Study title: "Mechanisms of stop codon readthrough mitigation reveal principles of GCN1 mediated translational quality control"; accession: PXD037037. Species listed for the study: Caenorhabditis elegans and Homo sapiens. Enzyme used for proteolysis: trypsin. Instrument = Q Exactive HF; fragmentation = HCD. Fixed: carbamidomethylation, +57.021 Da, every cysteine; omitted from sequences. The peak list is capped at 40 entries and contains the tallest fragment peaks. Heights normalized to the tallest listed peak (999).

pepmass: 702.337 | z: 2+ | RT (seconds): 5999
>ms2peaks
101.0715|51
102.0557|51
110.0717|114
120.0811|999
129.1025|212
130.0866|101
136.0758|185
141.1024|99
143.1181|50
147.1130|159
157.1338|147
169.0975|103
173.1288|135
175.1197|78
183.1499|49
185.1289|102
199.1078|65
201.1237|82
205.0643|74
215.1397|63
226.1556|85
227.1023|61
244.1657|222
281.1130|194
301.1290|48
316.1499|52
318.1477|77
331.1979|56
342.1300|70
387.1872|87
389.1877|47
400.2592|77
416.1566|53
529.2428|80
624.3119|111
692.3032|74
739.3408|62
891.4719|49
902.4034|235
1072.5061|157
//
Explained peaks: 175.12 [y1 +R], 624.31 [y5], 739.34 [y6 +D], 902.40 [y7 +Y], 1072.51 [y9 +GI], 185.13 [b2 +AL], 389.19 [b4 +M(+15.99)G], 157.13 [a2], 205.06 [M(+15.99)G internal], 318.15 [LM(+15.99)G internal], 101.07 [imm. Q], 120.08 [imm. F], 136.08 [imm. Y]
Putative peptide: ALM(+15.99)GIYDQFSSR
Match confidence: 99%
Alternative assignments: none close
Explained intensity: 48% | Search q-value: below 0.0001 | Protein match: CCR4-NOT transcription complex subunit let-711 (let-711, Q20937) | Protein positions: 1787-1798 | Species: Caenorhabditis elegans | Order taken from the database: A1-L2, Q8-S11